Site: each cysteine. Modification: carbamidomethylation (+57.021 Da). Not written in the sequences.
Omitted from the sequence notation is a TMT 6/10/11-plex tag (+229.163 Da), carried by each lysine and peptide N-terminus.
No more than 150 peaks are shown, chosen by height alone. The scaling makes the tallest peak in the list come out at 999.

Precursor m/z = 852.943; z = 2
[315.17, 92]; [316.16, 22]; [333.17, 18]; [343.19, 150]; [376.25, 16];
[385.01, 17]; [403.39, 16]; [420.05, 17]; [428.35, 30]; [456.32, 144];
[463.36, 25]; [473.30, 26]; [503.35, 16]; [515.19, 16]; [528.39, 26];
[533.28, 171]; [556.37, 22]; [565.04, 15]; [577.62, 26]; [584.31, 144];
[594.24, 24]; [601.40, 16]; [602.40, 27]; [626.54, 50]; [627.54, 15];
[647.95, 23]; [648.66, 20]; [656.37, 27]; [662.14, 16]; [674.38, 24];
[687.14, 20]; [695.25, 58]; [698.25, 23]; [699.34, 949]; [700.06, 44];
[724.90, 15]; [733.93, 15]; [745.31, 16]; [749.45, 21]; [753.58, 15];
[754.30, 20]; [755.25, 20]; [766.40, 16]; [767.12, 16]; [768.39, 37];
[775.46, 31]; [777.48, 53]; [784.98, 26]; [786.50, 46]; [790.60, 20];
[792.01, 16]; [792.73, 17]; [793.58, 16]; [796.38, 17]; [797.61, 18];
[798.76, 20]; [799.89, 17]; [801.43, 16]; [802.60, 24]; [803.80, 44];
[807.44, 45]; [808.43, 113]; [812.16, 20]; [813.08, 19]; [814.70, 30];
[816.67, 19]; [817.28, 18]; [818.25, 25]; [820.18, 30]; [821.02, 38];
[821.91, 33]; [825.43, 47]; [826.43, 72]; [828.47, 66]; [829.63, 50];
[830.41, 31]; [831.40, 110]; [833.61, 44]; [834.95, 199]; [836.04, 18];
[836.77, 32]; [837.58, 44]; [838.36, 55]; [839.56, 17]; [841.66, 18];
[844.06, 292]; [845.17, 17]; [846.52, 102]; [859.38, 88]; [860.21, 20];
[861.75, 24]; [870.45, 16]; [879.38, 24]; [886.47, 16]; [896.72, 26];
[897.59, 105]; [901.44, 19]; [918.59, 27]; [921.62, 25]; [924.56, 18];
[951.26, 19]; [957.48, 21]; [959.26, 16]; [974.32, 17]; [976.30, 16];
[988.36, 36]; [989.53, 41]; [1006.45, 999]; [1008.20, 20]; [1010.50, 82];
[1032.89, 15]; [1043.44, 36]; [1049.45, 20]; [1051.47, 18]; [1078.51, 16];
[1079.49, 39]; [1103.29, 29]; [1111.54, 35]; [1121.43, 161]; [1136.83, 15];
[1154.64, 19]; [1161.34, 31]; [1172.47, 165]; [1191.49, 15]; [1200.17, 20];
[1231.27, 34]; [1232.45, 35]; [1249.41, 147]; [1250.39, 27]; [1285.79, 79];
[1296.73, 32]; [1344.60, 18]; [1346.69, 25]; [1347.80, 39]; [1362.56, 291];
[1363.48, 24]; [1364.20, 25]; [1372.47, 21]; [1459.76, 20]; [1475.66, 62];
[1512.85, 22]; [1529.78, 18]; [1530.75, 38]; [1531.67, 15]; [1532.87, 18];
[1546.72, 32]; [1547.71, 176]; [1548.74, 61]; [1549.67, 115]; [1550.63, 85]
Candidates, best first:
1. LLQDCPSELSSAR - confident
Share of listed intensity explained: 52%; Organism: Saccharomyces cerevisiae; Measured neutral mass: 1703.871 Da; Order taken from the database: P6-S7, L9-S11
Peak identities: a1 = 315.17 | b1 = 343.19 | a2 = 428.35 | b2 = 456.32 | y5 = 533.28 | a3 = 556.37 | b3 = 584.31 | b4 = 699.34 | a5 = 831.40 | prec-H2O(2+) = 844.06 | y8 = 846.52 | b5 = 859.38 | b5 iso1 = 860.21 | y9-H2O = 988.36 | y9 = 1006.45 | b7 = 1043.44 | y10 = 1121.43 | b8 = 1172.47 | y11-NH3 = 1232.45 | y11 = 1249.41 | y11 iso1 = 1250.39 | y12 = 1362.56 | y12 iso1 = 1363.48 | b11 = 1459.76 | b12 = 1530.75 | b12 iso1 = 1531.67

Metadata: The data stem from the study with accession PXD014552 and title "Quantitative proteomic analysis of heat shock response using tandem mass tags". Source species: Saccharomyces cerevisiae. Yeast proteome changes during the heat shock response were quantified with TMT 2-plex labelling to assess the precision of peptide-level quantitation using multinotch MS3. Each labelled mix combines two conditions, was fractionated by basic-pH reversed-phase chromatography, and was analysed as a series of fractions; three such experiments were run. The sample: run type: fraction series; method: TMT 2-plex, multinotch SPS-MS3, Orbitrap Fusion; fraction: super-fraction 11. The fragment scans are low resolution (about ±0.5 m/z).